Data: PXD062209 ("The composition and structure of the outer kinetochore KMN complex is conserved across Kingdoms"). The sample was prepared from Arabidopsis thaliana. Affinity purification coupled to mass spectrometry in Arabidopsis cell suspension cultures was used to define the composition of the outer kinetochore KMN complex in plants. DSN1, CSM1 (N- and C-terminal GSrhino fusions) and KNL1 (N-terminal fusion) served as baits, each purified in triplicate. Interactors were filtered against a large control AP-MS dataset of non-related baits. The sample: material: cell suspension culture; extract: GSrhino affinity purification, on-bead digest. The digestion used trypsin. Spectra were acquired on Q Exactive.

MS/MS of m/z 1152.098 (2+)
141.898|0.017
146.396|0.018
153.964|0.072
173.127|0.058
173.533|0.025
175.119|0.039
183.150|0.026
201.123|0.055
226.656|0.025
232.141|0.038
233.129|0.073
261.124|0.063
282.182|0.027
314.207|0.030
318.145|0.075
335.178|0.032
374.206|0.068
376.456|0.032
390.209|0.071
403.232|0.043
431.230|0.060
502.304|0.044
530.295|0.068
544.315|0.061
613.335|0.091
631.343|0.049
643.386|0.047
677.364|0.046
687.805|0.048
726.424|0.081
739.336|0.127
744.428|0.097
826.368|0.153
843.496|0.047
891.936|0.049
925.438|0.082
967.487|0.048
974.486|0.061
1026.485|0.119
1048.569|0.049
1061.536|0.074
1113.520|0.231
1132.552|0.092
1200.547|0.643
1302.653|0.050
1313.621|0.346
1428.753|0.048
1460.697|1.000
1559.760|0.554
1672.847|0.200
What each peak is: {"y1 +R": 175.119, "y2 +G": 232.141, "y4 +GT": 390.209, "y7 +GYE": 739.336, "y8 +S": 826.368, "y9 +V": 925.438, "y10 +T": 1026.485, "y11 +S": 1113.520, "y12 +S": 1200.547, "y13 +L": 1313.621, "y14 +F": 1460.697, "y15 +V": 1559.760, "y16 +L": 1672.847, "b2 +SL": 201.123, "b3 +L": 314.207, "b6 +GPY": 631.343, "b7 +L": 744.428, "b8 +V": 843.496, "b6-H2O": 613.335, "b7-H2O": 726.424, "a2": 173.127, "PY-CO internal": 233.129, "PY internal": 261.124, "GPY internal": 318.145, "PYL internal": 374.206, "LGPY internal": 431.230}
Best hit: SLLGPYLVFLSSTVSGYEGTGR [99%]
Modifications: none
Explained intensity: 80%
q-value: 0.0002
Residues the ladder does not order: S1-L2, G4-Y6, G16-E18, G19-T20